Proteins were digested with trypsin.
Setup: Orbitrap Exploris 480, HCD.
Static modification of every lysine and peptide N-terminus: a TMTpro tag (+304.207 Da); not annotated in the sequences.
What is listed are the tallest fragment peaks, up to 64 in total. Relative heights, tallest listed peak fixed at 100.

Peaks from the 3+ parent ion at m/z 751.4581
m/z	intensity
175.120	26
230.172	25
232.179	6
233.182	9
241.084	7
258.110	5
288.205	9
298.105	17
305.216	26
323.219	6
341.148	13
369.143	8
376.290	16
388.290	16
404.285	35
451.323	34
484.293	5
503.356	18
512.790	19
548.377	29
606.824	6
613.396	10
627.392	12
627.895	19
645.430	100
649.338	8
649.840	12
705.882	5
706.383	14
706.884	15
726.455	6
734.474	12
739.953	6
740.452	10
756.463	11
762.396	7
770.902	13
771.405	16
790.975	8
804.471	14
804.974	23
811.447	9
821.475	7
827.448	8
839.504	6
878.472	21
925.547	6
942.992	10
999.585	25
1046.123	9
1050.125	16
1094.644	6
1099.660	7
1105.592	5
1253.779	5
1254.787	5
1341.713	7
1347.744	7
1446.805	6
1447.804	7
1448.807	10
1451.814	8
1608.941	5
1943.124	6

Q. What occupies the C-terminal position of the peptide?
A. The residue is lysine (K).

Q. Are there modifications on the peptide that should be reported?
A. Negative.

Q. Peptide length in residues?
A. Length: 13 residues.

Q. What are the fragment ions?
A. 451.323 is y1, 548.377 is y2, 645.430 is y3, 323.219 is y3(2+), 999.585 is y6, 404.285 is b1, 503.356 is b2, 821.475 is b6, 1253.779 is b7, 627.392 is b7(2+), 739.953 is b9(2+), 804.471 is b10(2+), 756.463 is y4-H2O, 376.290 is a1, 305.216 is cleaved tag, 740.452 is b9(2+) isotope, 804.974 is b10(2+) isotope, 1254.787 is b7 isotope

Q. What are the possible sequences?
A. VVGSSSKPQEPPK - very high

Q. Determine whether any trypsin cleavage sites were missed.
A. No site was missed.

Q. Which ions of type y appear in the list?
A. y1, y2, y3 and y6.

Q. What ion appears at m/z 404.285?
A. m/z 404.285 is due to b1, that is, the first residue (V), charge 1+.